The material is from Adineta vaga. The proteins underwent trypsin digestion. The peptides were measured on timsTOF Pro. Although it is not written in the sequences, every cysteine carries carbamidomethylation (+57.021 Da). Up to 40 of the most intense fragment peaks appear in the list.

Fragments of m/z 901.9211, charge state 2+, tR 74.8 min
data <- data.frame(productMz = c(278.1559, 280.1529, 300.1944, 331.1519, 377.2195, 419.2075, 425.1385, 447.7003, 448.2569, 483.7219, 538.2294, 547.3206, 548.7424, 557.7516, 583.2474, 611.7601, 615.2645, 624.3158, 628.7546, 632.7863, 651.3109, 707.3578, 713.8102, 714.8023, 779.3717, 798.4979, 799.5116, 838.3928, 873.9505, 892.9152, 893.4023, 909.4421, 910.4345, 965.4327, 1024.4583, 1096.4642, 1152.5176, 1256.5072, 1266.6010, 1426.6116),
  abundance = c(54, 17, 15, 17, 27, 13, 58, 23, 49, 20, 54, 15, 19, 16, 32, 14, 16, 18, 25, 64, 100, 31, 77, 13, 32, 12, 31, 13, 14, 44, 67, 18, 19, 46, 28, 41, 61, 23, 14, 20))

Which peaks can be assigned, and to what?
278.16 [y(2) +MK]; 377.22 [y(3) +V]; 448.26 [y(4) +A]; 547.32 [y(5) +V]; 707.36 [y(6) +C]; 838.39 [y(7) +M]; 909.44 [y(8) +A]; 1024.46 [y(9) +D]; 1152.52 [y(10) +Q]; 425.14 [b(4)]; 538.23 [b(5) +L]; 651.31 [b(6) +L]; 779.37 [b(7) +Q]; 447.70 [b(8)^2 +D]; 965.43 [b(9) +A]; 1096.46 [b(10) +M]; 548.74 [b(10)^2]; 1256.51 [b(11) +C]; 628.75 [b(11)^2]; 1426.61 [b(13) +VA]; 713.81 [b(13)^2]; 892.92 [prec-H2O^2]; 893.40 [prec-NH3^2]

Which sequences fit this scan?
HGDDLLQDAMCVAVMK (confidence 0.99)

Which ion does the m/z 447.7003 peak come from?
m/z 447.7003 is identified as b(8)^2, representing the first 8 residues (HGDDLLQD), charge 2+.

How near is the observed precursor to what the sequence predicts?
Referenced to the computed m/z of 901.9153, the error is +6.4 ppm.

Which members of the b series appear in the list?
b4, b5, b6, b7, b8, b9, b10, b11 and b13.

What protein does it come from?
PI3K/PI4K catalytic domain-containing protein (EDS130_LOCUS11864, A0A813Z1Y7, Adineta ricciae), residues 161 to 176.